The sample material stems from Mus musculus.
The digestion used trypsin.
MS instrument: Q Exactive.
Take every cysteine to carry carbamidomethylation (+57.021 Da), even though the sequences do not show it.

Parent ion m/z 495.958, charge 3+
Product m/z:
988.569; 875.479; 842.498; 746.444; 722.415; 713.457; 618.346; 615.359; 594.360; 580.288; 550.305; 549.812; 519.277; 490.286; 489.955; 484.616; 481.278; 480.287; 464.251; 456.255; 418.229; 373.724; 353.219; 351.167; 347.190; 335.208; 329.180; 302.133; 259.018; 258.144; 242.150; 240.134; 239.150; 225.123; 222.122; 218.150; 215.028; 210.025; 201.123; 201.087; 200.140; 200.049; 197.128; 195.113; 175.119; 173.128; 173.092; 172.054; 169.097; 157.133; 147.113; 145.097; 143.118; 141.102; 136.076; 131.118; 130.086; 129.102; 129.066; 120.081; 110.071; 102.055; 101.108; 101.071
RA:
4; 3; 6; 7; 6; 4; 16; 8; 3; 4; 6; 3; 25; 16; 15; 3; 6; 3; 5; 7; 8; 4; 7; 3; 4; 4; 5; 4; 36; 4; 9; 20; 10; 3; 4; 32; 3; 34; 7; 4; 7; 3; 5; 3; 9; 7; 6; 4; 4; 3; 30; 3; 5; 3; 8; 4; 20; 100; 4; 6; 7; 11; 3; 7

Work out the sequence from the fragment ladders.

Precursor record: m/z 495.958 | charge 3+ | neutral mass 1484.852 Da.

y ladder as read from the C-terminus, with water plus a proton (19.018) as the base:
y1 147.113: +128.095 = K
y2 218.150: +71.037 = A
y3 347.190: +129.040 = E
y4 418.229: +71.039 = A
y5 519.277: +101.048 = T
y6 618.346: +99.069 = V
y7 746.444: +128.098 = K
y8 875.479: +129.035 = E
y9 988.569: +113.090 = L/I
Delta mass, final y ion to intact peptide (MH+): 497.29 = an unread stretch

These steps get as far as [497.29 Da]LEKVTAEAK, leaving the gaps open. L is written for L/I.

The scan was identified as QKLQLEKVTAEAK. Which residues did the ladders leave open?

497.29 = QKLQ (calculated 497.296)
Peptide mass: 1484.856 Da (calculated).

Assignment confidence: high, 99%
Peaks accounted for:
  101.071 a1
  101.108 imm. K
  102.055 imm. E
  120.081 b2-H2O 2+
  129.102 y1-H2O
  130.086 y1-NH3
  145.097 int(TA-CO)
  147.113 y1
  173.092 int(TA)
  200.140 y2-H2O
  201.087 int(AE)
  201.123 y2-NH3
  218.150 y2
  239.150 b2-H2O
  240.134 b2-NH3
  242.150 int(LQ)
  258.144 int(EK)
  302.133 int(TAE)
  329.180 y3-H2O
  347.190 y3
  353.219 b3-NH3
  373.724 y7 2+
  418.229 y4
  480.287 b4-H2O
  481.278 b4-NH3
  489.955 parent-H2O 3+
  490.286 parent-NH3 3+
  519.277 y5
  549.812 y10-H2O 2+
  550.305 y10-NH3 2+
  594.360 b5-NH3
  615.359 y11 2+
  618.346 y6
  722.415 b6-H2O
  746.444 y7
  875.479 y8
  988.569 y9